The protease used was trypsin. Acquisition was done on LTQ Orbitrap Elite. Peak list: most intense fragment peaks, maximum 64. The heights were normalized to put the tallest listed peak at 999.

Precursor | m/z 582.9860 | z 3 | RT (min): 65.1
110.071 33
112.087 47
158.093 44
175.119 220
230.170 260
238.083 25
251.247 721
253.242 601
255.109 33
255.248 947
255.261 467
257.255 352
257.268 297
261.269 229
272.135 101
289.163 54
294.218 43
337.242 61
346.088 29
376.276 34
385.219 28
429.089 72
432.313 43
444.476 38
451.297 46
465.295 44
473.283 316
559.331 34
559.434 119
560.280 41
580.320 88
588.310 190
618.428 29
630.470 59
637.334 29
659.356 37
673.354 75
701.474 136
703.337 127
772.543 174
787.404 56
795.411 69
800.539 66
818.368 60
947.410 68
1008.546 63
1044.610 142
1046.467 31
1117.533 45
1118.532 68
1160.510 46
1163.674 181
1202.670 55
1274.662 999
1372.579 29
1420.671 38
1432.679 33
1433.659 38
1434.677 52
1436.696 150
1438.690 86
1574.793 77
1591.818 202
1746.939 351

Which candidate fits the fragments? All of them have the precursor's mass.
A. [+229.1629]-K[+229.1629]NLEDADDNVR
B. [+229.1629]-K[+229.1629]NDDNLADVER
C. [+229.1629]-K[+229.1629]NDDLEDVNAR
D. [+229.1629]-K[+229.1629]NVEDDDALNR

[+229.1629]-K[+229.1629]NVEDDDALNR, labeled D. How many b and y ions match? 5 for A, 5 for B, 7 for C and 17 for D.

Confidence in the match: confident
Peaks accounted for:
ion	m/z
imm. R-NH3	112.087
y1-NH3+	158.093
y1+	175.119
cleaved tag	230.170
y2-NH3+	272.135
y2+	289.163
b1++	294.218
int(DDD)	346.088
y3-NH3+	385.219
b4++	465.295
y4+	473.283
a1+	559.434
b6++	580.320
y5+	588.310
b8++	673.354
b2+	701.474
y6+	703.337
a3+	772.543
b3+	800.539
y7+	818.368
y8+	947.410
b5+	1044.610
y9+	1046.467
y10+	1160.510
b7+	1274.662
p+	1746.939